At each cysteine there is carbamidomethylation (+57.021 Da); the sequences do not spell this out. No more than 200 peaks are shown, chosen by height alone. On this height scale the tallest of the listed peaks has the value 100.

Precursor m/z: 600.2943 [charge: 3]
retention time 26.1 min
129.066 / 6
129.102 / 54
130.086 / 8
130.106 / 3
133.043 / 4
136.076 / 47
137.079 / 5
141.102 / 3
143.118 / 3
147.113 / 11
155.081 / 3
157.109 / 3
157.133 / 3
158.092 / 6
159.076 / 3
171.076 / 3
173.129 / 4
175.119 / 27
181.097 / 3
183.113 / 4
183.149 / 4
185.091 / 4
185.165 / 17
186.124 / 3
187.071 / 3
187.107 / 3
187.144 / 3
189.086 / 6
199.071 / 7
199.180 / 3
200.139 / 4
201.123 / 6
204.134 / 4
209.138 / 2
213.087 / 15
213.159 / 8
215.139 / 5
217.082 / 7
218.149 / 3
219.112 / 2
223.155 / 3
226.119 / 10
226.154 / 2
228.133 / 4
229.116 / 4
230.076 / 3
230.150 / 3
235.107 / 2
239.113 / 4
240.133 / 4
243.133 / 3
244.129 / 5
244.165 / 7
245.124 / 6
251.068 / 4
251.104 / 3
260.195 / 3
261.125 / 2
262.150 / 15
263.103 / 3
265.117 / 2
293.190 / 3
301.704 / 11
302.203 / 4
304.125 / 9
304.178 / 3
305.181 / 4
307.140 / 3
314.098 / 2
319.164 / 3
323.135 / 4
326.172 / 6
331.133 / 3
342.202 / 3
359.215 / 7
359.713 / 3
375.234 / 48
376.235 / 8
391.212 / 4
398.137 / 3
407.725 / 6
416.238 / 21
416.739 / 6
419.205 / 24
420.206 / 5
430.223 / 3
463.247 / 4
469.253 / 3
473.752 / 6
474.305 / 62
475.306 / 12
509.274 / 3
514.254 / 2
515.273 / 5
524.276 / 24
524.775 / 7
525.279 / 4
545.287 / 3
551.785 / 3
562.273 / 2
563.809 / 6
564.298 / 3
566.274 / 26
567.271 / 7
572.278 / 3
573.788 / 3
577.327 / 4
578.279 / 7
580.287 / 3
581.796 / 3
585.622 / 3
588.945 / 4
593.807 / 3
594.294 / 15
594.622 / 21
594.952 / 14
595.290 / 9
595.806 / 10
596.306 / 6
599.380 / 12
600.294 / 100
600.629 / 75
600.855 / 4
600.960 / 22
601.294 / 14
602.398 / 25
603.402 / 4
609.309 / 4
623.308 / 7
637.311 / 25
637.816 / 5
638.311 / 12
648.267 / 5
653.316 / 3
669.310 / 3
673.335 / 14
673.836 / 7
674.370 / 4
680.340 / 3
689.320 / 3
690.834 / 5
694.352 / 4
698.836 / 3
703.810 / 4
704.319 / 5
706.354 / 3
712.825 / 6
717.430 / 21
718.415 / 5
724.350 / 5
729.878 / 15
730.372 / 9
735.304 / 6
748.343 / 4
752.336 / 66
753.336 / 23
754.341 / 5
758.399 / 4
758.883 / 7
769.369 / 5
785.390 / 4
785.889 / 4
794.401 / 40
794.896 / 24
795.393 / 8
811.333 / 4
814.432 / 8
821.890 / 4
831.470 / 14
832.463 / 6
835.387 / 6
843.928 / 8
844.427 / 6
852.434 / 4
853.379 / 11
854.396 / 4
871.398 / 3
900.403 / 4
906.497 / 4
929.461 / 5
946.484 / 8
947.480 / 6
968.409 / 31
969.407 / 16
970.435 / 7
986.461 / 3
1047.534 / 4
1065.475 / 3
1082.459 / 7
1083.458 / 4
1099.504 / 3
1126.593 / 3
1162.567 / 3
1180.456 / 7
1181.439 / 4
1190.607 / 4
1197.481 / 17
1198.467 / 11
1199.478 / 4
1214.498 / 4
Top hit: RFDFADTDNDKVLSR
Conf.: high
Close rivals: none
Modifications: none | Molecular formula: C77H119N23O27 | Theoretical neutral mass: 1797.8646 Da | Bonds covered: 14 of 14 | Neutral mass: 1797.861 Da | Order taken from the database: none
Peak assignments: 157.109 y1-H2O, 158.092 y1-NH3, 159.076 internal AD-CO, 173.129 internal LS-CO, 175.119 y1, 183.113 internal LS-H2O, 185.165 internal VL-CO, 187.071 internal AD, 189.086 internal DT-CO, 199.071 internal DT-H2O, 201.123 internal LS, 213.159 internal VL, 217.082 internal DT, 219.112 internal FA, 230.076 internal DN, 235.107 internal FD-CO, 244.129 internal DK, 245.124 y2-NH3, 262.150 y2, 263.103 internal FD, 293.190 y5-NH3²⁺, 301.704 y5²⁺, 302.203 y5²⁺ 13C, 304.178 b2, 359.215 y6²⁺, 359.713 y6²⁺ 13C, 375.234 y3, 376.235 y3 13C, 391.212 a3, 407.725 y7-NH3²⁺, 416.238 y7²⁺, 416.739 y7²⁺ 13C, 419.205 b3, 420.206 b3 13C, 473.752 y8²⁺, 474.305 y4, 475.306 y4 13C, 515.273 y9-H2O²⁺, 524.276 y9²⁺, 524.775 y9²⁺ 13C, 525.279 y9²⁺ 13C2, 566.274 b4, 581.796 y10²⁺, 594.294 precursor-H2O³⁺, 594.622 precursor-NH3³⁺, 594.952 precursor-NH3³⁺ 13C, 595.290 precursor-NH3³⁺ 13C2, 600.294 precursor³⁺, 600.629 precursor³⁺ 13C, 600.960 precursor³⁺ 13C2, 601.294 precursor³⁺ 13C3, 602.398 y5, 603.402 y5 13C, 637.311 b5, 638.311 b5 13C, 690.834 y12²⁺, 704.319 b12-NH3²⁺, 712.825 b12²⁺, 717.430 y6, 735.304 b6-NH3, 752.336 b6, 753.336 b6 13C, 754.341 b6 13C2, 769.369 b13²⁺, 814.432 y7-NH3, 821.890 y14²⁺, 831.470 y7, 853.379 b7, 929.461 y8-NH3, 946.484 y8, 947.480 y8 13C, 968.409 b8, 969.407 b8 13C, 1047.534 y9, 1082.459 b9, 1083.458 b9 13C, 1162.567 y10, 1180.456 b10-NH3, 1197.481 b10

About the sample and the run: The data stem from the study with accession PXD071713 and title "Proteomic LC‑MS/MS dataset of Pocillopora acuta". The specimen is from Pocillopora acuta. Experimental condition: material: whole larvae (pool of 10); time: stage 4 settler. Digestion of the proteins employed trypsin. Measured on Q Exactive HF (HCD).